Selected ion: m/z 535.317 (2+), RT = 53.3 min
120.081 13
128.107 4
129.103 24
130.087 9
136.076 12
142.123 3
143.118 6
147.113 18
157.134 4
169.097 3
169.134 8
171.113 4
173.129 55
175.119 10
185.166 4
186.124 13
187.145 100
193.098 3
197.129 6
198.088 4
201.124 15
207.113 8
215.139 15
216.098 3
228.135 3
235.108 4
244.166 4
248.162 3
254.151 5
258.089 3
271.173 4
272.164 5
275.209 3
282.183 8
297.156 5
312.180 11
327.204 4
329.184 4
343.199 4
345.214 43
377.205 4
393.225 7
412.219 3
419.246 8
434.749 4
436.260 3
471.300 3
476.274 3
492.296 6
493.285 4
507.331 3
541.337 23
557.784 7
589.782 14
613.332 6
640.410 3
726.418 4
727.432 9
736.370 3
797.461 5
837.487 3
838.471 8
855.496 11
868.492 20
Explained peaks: 129.103 = y1-H2O, 130.087 = y1-NH3, 147.113 = y1, 187.145 = a2, 197.129 = b2-H2O, 198.088 = internal QS-H2O, 215.139 = b2, 216.098 = internal QS, 248.162 = y2, 271.173 = y5++, 327.204 = y3-H2O, 329.184 = internal IQS, 343.199 = b3, 345.214 = y3, 412.219 = b4-H2O, 419.246 = y8-H2O++, 541.337 = y5, 640.410 = y6, 727.432 = y7, 837.487 = y8-H2O, 838.471 = y8-NH3, 855.496 = y8
What it could be: {"TIQSVPVPTK": "99%"}
Theoretical neutral mass: 1068.6179 Da
Explained intensity: 50%
Bond coverage: 7 of 9
Protein: DUF7802 domain-containing protein (A0A8R2AVK2)
Position in protein: 397-406
Neutral mass: 1068.619 Da
Residues whose order the peaks leave open: T1-I2, P6-V7

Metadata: The sample under study is from Bombyx mori. The peptides result from digestion with trypsin. Acquisition: HCD on Orbitrap Exploris 480.